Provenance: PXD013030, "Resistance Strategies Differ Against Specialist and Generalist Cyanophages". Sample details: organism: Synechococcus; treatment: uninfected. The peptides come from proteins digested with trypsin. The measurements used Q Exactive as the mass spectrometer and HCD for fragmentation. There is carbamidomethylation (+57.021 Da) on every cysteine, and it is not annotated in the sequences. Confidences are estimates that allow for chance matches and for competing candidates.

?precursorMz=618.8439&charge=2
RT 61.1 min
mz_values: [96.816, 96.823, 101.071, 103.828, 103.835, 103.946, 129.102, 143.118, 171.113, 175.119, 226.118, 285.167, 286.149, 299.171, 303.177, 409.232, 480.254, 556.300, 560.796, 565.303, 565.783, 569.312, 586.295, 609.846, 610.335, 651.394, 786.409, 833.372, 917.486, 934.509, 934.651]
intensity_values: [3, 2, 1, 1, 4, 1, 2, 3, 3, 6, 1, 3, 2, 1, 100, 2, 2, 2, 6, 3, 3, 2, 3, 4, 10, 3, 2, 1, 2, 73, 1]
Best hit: VPQLGRPADQR
Confidence: 90%
Chemical formula: C52H89N19O16
Precursor mass error: -0.2 ppm
Matched intensity: 87%
Bonds covered: 4 of 10
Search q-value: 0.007
Assignments: {"y2": 303.177, "b9": 934.509, "parent-NH3^2": 610.335, "y1": 175.119, "y10-NH3^2": 560.796, "internal LG": 171.113, "internal LG-CO": 143.118, "y2-H2O": 285.167, "y5": 586.295, "b6": 651.394, "b9-NH3": 917.486, "y2-NH3": 286.149, "y10^2": 569.312, "internal QLG": 299.171, "internal PQ": 226.118, "Imm-Q": 101.071}